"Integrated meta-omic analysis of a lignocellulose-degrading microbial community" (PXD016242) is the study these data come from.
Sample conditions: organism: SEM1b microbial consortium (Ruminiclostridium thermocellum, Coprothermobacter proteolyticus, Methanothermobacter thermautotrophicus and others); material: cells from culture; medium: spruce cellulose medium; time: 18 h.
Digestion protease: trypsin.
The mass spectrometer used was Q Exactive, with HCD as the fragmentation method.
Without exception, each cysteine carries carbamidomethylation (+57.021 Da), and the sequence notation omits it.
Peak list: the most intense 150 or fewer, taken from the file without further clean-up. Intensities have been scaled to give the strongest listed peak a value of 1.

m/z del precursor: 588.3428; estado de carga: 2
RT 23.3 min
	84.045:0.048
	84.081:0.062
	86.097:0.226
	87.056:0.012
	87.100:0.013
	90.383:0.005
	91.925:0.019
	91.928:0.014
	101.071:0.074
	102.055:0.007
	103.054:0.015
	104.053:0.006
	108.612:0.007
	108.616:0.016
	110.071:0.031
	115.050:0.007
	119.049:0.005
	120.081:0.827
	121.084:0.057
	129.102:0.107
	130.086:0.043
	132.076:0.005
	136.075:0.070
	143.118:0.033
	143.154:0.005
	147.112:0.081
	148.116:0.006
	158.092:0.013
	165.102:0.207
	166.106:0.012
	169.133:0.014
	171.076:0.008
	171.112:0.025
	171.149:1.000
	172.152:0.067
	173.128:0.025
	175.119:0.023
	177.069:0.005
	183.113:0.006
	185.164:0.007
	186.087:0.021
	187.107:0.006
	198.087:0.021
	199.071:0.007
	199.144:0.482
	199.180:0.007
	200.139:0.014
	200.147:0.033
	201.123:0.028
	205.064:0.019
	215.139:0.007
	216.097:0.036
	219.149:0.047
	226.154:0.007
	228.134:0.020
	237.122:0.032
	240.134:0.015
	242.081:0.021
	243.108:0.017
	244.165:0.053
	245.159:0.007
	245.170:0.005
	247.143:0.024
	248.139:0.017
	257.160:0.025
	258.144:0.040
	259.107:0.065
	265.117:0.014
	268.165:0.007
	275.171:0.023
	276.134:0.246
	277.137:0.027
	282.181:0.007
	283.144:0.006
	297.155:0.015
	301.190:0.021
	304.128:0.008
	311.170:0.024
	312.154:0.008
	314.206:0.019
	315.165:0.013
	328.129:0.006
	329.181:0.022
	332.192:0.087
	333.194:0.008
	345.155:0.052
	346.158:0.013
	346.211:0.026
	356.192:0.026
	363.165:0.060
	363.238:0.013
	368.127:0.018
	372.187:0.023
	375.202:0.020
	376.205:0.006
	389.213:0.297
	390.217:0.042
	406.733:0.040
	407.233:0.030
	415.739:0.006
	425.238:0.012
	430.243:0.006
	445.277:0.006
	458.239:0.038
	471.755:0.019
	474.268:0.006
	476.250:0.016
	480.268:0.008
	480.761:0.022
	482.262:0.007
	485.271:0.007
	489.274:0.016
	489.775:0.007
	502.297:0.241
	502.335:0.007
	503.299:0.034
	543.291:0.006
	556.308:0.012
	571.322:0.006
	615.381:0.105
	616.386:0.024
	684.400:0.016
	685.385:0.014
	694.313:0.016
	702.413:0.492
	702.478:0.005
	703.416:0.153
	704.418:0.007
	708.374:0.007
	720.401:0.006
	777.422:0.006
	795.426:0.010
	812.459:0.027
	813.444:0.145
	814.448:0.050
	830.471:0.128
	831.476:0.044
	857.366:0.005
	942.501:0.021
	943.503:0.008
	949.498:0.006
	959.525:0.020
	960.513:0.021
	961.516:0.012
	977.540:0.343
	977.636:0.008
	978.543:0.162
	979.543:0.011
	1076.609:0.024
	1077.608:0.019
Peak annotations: y1 +K 147.112; y2 +Q 275.171; y3 +G 332.192; y4 +G 389.213; y5 +L 502.297; y6 +I 615.381; y7 +S 702.413; y8 +Q 830.471; y8++ 415.739; y9 +F 977.540; y9++ 489.274; y10 +V 1076.609; b2 +VV 199.144; b3 +F 346.211; b4 +Q 474.268; y1-H2O 129.102; y1-NH3 130.086; y2-H2O 257.160; y2-NH3 258.144; y3-NH3 315.165; y4-NH3 372.187; y5-NH3 485.271; y7-H2O 684.400; y7-NH3 685.385; y8-H2O 812.459; y8-NH3 813.444; y8-H2O++ 406.733; y9-H2O 959.525; y9-NH3 960.513; y9-H2O++ 480.268; y9-NH3++ 480.761; b5-H2O 543.291; a2 171.149; int. GG-CO 87.056; int. GG 115.050; int. LG-CO 143.118; int. GQ-CO 158.092; int. LG 171.112; int. SI-CO 173.128; int. SI-H2O 183.113; int. GQ 186.087; int. QS-H2O 198.087; int. SI 201.123; int. QS 216.097; int. VF-CO 219.149; int. LGG 228.134; int. GGQ 243.108; int. VF 247.143; int. FQ-CO 248.139; int. FQ 276.134; int. QSI-H2O 311.170; int. SIL 314.206; int. QSI 329.181; int. FQS-H2O 345.155; int. LGGQ 356.192; int. FQS 363.165; int. VFQ 375.202; int. FQSI 476.250; imm. Q-NH3 84.045; imm. K-NH3 84.081; imm. L/I 86.097; imm. Q 101.071; imm. F 120.081; imm. L/I iso1 87.100; imm. F iso1 121.084; y1 iso1 148.116; a2 iso1 172.152; b2 iso1 200.147; int. FQ iso1 277.137; y3 iso1 333.194; int. FQS-H2O iso1 346.158; int. VFQ iso1 376.205; y4 iso1 390.217; y8-H2O++ iso1 407.233; y9++ iso1 489.775; y5 iso1 503.299; y6 iso1 616.386; y7 iso1 703.416; y7 iso2 704.418; y8-NH3 iso1 814.448; y8 iso1 831.476; y9-NH3 iso1 961.516; y9 iso1 978.543; y9 iso2 979.543; y10 iso1 1077.608
Proposed peptides:
  VVFQSILGGQK: 0.99
Modifications: none; Monoisotopic mass: 1174.6710 Da; Error: +0.0 ppm; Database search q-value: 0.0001; Species: Methanothermobacter thermautotrophicus